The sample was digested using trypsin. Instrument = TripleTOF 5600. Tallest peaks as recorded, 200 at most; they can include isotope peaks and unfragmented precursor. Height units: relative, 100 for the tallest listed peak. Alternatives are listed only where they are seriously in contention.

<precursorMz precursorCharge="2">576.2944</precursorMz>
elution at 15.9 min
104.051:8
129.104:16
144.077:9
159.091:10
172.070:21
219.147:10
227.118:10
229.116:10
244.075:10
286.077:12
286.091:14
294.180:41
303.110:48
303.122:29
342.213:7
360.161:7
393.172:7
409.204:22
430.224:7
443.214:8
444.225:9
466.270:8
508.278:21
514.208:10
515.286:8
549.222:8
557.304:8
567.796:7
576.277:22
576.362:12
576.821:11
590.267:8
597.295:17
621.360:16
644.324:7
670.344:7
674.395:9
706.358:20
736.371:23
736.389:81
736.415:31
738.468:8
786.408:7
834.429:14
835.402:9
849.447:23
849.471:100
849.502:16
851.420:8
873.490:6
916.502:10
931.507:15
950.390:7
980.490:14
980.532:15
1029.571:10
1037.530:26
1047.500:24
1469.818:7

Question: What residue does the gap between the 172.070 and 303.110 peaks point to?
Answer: Between the peaks lies a gap of 131.040, matching methionine (M), for which the residue mass is 131.040.

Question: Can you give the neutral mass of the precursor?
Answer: 1150.574 Da, i.e. (m/z − 1.00728) × 2.

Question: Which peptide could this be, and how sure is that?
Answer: NGMIDIVDFK
Confidence: 99%
Next best: nothing close

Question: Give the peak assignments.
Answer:
- y7, 849.47
- y6, 736.39
- b3, 303.11
- y2, 294.18
- y9, 1037.53
- y3, 409.20
- y4, 508.28
- b2, 172.07
- y5, 621.36
- y8, 980.49
- b3-NH3, 286.09
- ID internal, 229.12
- a2, 144.08
- immonium M, 104.05
- DIVD internal, 443.21

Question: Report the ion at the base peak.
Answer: Peak m/z 849.471 -> y7: the last 7 residues (IDIVDFK), charge 1+.

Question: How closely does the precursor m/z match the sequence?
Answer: The error is +4.3 ppm relative to the theoretical m/z of 576.2919.